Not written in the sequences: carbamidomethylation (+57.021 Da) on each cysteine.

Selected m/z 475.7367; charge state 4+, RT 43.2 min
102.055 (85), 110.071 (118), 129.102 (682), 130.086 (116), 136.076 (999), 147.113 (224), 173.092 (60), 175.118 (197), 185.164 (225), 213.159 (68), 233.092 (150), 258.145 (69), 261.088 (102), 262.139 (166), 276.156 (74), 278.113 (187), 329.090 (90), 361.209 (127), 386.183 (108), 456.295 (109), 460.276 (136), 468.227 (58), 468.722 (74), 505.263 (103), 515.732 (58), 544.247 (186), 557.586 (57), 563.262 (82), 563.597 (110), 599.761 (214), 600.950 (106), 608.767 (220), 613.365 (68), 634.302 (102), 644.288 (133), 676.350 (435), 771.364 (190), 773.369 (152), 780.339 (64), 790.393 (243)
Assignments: 147.11 y1 +K | 276.16 y2 +E | 505.26 y4 +TQ | 634.30 y5 +E | 771.36 y6 +H | 386.18 y6^2 | 515.73 y8^2 +CV | 544.25 y9^2 +G | 608.77 y10^2 +E | 644.29 y11^2 +A | 780.34 y14^2 +GNT | 563.26 y15^3 +K | 600.95 y16^3 +L | 213.16 b2 +VL | 613.37 b6 | 129.10 y1-H2O | 130.09 y1-NH3 | 258.15 y2-H2O | 599.76 y10-H2O^2 | 185.16 a2 | 102.06 Imm-E | 110.07 Imm-H | 563.60 y15^3 iso1
Rank 1: VLKGNTAEGCVHETQEK (confidence 0.99)
Chemical formula: C78H130N24O29S; Precursor mass error: +1.1 ppm; Share of listed intensity explained: 50%; Source protein: Myb-binding protein 1A (MYBBP1A, Q9BQG0); Residues: 933-949

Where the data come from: The sample was sourced from Homo sapiens. Conditions of this sample: strain: primary erythroid progenitor (CFU-E) cells; material: whole cell lysate; clinical group: healthy donor; treatment: unstimulated, growth factor deprived; method: label-free LC-MS/MS, Q Exactive. Digestion of the proteins employed trypsin. For these spectra the fragmentation method was HCD.